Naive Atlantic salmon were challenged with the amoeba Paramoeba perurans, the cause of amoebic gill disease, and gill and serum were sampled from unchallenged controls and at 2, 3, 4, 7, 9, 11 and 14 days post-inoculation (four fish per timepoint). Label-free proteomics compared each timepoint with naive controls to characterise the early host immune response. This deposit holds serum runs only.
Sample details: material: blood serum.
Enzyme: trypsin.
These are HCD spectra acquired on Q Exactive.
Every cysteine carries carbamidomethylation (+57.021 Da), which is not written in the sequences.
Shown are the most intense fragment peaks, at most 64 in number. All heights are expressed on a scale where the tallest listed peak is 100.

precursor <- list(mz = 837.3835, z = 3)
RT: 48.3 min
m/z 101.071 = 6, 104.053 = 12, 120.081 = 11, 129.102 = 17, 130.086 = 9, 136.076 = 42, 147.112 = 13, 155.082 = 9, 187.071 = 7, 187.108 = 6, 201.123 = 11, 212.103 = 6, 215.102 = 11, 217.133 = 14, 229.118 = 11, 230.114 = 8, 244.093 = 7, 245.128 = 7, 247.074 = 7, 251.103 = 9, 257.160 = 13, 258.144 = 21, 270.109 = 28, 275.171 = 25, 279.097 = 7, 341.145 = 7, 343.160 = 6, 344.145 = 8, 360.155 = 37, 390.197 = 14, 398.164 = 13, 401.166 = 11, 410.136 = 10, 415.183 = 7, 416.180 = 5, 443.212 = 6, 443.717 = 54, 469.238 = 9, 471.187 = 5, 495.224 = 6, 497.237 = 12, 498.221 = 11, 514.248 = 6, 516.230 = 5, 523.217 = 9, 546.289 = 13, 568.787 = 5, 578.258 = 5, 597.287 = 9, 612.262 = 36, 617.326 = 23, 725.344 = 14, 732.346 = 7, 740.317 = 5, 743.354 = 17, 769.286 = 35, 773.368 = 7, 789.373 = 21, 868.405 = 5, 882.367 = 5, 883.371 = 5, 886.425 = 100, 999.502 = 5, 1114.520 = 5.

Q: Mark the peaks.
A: 147.112 [y1 +K]; 275.171 [y2 +Q]; 390.197 [y3 +D]; 546.289 [y5 +GV]; 617.326 [y6 +A]; 732.346 [y7 +D]; 789.373 [y8 +G]; 886.425 [y9 +P]; 443.717 [y9++]; 999.502 [y10 +L]; 1114.520 [y11 +D]; 215.102 [b2 +VD]; 443.212 [b4 +ID]; 514.248 [b5 +A]; 743.354 [b7 +TQ]; 129.102 [y1-H2O]; 130.086 [y1-NH3]; 257.160 [y2-H2O]; 258.144 [y2-NH3]; 868.405 [y9-H2O]; 597.287 [b6-H2O]; 725.344 [b7-H2O]; 187.108 [a2]; 155.082 [int. PG]; 187.071 [int. DA]; 201.123 [int. DI-CO]; 212.103 [int. TQ-H2O]; 217.133 [int. PF-CO]; 229.118 [int. DI]; 230.114 [int. TQ]; 244.093 [int. DQ]; 245.128 [int. PF]; 247.074 [int. MD]; 251.103 [int. DY-CO]; 270.109 [int. PGD]; 279.097 [int. DY]; 341.145 [int. PGDA]; 343.160 [int. VDQ]; 344.145 [int. DID]; 360.155 [int. PFD]; 398.164 [int. PGDAG]; 410.136 [int. DYM]; 415.183 [int. DIDA]; 416.180 [int. DATQ]; 497.237 [int. PGDAGV]; 523.217 [int. PFDY]; 769.286 [int. PFDYMD]; 101.071 [imm. Q]; 104.053 [imm. M]; 120.081 [imm. F]; 136.076 [imm. Y]

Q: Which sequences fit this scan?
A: VDIDATQPFDYMDLPGDAGVDQK
Conf.: near certain, 99%
Lower-ranked matches: none

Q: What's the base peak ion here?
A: That peak, m/z 886.425, is y9: the last 9 residues (PGDAGVDQK), charge 1+.

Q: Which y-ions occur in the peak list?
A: y1, y2, y3, y5, y6, y7, y8, y9, y10 and y11.